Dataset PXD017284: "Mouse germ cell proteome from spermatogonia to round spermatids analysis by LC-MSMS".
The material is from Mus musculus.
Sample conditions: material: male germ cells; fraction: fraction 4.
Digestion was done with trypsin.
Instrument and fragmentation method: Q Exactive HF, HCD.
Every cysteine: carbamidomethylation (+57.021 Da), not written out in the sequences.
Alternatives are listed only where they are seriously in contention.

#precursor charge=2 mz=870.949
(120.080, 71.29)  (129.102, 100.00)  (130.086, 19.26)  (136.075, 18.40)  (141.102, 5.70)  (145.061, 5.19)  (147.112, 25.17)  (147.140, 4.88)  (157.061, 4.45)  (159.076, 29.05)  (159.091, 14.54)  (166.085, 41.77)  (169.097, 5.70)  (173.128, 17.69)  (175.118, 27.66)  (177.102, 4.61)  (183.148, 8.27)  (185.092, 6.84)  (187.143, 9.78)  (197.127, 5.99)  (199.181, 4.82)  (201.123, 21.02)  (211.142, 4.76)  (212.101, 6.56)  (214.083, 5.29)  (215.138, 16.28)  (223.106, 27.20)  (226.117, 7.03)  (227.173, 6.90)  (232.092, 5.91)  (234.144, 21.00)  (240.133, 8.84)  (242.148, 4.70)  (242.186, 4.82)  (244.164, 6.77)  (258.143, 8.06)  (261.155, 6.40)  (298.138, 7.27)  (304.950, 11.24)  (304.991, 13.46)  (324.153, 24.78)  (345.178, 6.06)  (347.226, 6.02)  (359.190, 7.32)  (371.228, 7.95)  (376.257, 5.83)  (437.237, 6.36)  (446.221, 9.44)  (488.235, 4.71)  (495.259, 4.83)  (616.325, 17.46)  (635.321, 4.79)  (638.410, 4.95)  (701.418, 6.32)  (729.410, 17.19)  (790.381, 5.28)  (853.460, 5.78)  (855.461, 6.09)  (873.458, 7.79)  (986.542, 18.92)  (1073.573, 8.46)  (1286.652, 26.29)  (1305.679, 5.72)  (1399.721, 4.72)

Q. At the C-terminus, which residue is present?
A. Residue: phenylalanine (F).

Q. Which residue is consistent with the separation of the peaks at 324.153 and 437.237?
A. Spacing 113.084 -> leucine or isoleucine (L/I), residue mass 113.084.

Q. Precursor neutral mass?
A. Neutral mass: 1739.883 Da; formula: (m/z − 1.00728) × 2.

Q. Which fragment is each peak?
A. y1 = 166.085; y2 = 223.106; y3 = 324.153; y4 = 437.237; b2 = 242.186; b3 = 371.228; b6 = 616.325; b7 = 729.410; b9 = 873.458; b10 = 986.542; b11 = 1073.573; b9-H2O = 855.461; b14-H2O = 1286.652; b15-H2O = 1399.721; a7 = 701.418; internal SSG-H2O = 214.083; internal SSG = 232.092; internal LGS-H2O = 240.133; internal ALG = 242.148; internal LGS = 258.143; internal SSAL = 359.190; immonium F = 120.080

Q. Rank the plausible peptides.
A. KIESSALGSLSSGSLTGF [99%]

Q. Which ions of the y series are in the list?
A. y1, y2, y3 and y4.

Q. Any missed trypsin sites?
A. 1 (after K1).

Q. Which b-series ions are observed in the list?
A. b2, b3, b6, b7, b9, b10 and b11.